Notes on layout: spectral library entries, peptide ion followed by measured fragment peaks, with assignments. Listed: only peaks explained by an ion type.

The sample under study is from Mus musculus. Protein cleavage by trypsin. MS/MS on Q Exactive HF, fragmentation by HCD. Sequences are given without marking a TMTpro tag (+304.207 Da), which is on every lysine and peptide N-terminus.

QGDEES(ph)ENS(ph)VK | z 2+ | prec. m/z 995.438
305.214 35 cleaved tag
405.278 14 a1
433.273 39 b1
451.320 100 y1
490.294 11 b2
550.389 23 y2
605.322 61 b3
619.412 21 y3-H3PO4
733.453 7 y4-H3PO4
734.366 22 b4
835.413 8 a5
862.496 6 y5-H3PO4
863.408 18 b5
932.428 16 b6-H3PO4
1061.472 11 b7-H3PO4
1175.512 9 b8-H3PO4
1256.468 5 b8-NH3
Estimated probability: 0.99

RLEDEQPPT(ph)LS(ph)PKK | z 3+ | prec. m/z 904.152
305.215 61 cleaved tag
409.739 49 b4(2+)
451.321 81 y1
461.316 14 b1
474.260 11 b5(2+)
490.842 56 y3(2+)
525.352 5 y4-H3PO4(2+)
538.290 15 b6(2+)
581.895 8 y5-H3PO4(2+)
586.816 13 b7(2+)
676.861 11 b9-H3PO4(2+)
686.414 5 b3-NH3
703.443 15 b3
801.444 11 b4-NH3
818.471 100 b4
883.621 7 y2
947.514 43 b5
980.675 19 y3
1047.579 28 a6
1049.698 6 y4-H3PO4
1057.556 6 b6-H2O
1058.544 8 b6-NH3
1075.572 64 b6
1352.712 15 b9-H3PO4
1465.793 6 b10-H3PO4
Estimated probability: 0.99

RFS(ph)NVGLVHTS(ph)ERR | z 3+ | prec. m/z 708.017
120.081 7 imm F
157.109 8 y1-H2O
158.093 9 y1-NH3
175.119 100 y1
231.162 11 b1(2+)
305.215 12 cleaved tag
313.210 7 y2-H2O
331.220 10 y2
339.206 16 b3-H3PO4(2+)
396.228 17 b4-H3PO4(2+)
474.273 14 b6-H3PO4(2+)
523.262 5 b6(2+)
529.285 7 y4-H3PO4
530.815 13 b7-H3PO4(2+)
580.351 6 b8-H3PO4(2+)
580.852 7 b8-H3PO4(2+) iso1
591.358 4 b2-NH3
630.333 6 y5-H3PO4
648.878 5 b9-H3PO4(2+)
677.408 5 b3-H3PO4
767.392 6 y6-H3PO4
1060.625 6 b7-H3PO4
1159.692 4 b8-H3PO4
Estimated probability: 0.85
Not ruled out: RFS(ph)NVGLVHT(ph)SERR (confidence 0.10)